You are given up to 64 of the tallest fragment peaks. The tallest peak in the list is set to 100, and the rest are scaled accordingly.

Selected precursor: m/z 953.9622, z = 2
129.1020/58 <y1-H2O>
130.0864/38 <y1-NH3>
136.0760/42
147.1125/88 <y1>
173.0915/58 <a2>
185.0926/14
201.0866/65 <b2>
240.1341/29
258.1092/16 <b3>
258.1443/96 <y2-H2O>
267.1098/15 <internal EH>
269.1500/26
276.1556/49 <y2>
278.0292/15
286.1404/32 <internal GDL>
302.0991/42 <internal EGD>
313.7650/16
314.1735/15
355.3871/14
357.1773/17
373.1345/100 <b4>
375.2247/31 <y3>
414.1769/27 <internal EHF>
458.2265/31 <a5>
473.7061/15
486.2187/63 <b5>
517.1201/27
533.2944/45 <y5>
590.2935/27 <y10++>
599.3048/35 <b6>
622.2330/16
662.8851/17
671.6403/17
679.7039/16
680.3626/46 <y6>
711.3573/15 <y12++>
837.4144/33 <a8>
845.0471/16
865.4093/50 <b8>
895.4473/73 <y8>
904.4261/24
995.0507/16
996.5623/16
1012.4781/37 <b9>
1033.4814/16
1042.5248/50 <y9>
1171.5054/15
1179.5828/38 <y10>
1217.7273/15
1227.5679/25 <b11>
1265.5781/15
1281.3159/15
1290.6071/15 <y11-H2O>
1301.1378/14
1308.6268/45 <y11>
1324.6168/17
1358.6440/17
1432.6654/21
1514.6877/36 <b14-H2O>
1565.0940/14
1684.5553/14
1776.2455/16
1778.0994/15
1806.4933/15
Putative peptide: AEGDLIEHFSQFGTVEK (0.99)
Modifications: none
Calculated monoisotopic mass: 1905.9109 Da
Mass error: -0.5 ppm
Matched intensity: 70%
Bond coverage: 13 of 16
Precursor neutral mass: 1905.910 Da

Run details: The sample was prepared from Homo sapiens. Conditions of this sample: clinical group: histologically normal; time: adult; material: CD4+ T cells; extract: basic reversed-phase peptide fractionation; method: basic reversed-phase fractionation, LTQ Orbitrap Elite; fraction: 07. Fragmentation | HCD.